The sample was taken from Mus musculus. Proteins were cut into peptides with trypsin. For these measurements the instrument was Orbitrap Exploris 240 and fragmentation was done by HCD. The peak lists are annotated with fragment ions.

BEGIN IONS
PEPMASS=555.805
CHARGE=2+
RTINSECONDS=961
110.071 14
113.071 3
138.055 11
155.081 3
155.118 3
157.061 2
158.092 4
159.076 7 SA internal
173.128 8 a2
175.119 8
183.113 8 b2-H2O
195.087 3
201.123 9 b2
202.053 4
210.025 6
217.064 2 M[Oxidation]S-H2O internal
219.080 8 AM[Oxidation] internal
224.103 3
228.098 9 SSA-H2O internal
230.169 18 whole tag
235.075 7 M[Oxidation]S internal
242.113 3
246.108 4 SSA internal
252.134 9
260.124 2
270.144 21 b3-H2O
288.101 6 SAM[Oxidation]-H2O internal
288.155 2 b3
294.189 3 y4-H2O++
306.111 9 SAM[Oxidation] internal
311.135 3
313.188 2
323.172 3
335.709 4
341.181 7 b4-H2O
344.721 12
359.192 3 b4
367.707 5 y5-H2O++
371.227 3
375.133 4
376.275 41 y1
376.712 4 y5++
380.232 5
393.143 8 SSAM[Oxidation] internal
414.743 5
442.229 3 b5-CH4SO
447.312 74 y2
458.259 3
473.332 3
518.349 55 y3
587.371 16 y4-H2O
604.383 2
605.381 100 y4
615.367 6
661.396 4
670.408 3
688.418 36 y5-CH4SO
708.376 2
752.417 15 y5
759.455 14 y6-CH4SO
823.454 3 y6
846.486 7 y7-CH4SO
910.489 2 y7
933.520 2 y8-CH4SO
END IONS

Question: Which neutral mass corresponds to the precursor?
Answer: In daltons, 1109.595, from (m/z − 1.00728) × 2.

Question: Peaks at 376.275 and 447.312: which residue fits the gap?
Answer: The residue mass of alanine (A) is 71.037, which matches the gap of 71.037.

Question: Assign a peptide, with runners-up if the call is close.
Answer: LSSAM[Oxidation]SAAK[TMT6plex]
Confidence in the match: 0.99

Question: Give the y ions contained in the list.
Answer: y1, y2, y3, y4, y5, y6 and y7.

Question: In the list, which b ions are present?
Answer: b2, b3 and b4.

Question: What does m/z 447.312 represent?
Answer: For m/z 447.312, the assignment is y2: the last 2 residues (AK), charge 1+.